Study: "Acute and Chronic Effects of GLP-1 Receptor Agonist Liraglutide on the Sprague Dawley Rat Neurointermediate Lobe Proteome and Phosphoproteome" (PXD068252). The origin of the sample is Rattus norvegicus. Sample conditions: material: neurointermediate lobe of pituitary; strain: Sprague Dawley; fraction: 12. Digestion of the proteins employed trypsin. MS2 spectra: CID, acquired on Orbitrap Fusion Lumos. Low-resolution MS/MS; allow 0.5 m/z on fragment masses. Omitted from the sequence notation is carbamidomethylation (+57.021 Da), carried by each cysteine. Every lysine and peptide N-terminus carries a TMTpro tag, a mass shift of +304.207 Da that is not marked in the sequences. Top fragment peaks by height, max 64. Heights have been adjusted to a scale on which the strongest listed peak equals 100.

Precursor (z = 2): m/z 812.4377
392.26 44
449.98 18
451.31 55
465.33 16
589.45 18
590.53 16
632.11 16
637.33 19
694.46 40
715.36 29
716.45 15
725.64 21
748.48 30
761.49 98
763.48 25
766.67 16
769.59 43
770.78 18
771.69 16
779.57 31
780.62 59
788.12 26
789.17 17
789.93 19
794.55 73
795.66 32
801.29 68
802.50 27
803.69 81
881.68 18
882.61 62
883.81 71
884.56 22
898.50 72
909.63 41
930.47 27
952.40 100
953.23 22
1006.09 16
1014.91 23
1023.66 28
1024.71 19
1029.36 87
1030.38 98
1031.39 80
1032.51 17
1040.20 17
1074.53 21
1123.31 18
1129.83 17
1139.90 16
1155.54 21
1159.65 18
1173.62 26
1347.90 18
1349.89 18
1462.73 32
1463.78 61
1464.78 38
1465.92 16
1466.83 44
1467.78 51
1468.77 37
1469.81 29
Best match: CSYSQGSVK
ID confidence: 90%
Also possible: none close
PTMs: only the fixed ones
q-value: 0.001
Protein's organism: Rattus norvegicus
Measured neutral mass: 1622.861 Da
Residues whose order the peaks leave open: S2-Y3, S4-Q5
Fragment matches: 803.69 parent-18^2, 451.31 y1, 909.63 y6, 694.46 y4, 715.36 b3, 930.47 b5, 1173.62 b8, 1074.53 b7, 1155.54 b8-18, 637.33 y3, 1159.65 y8, 465.33 b1, 716.45 b3 isotope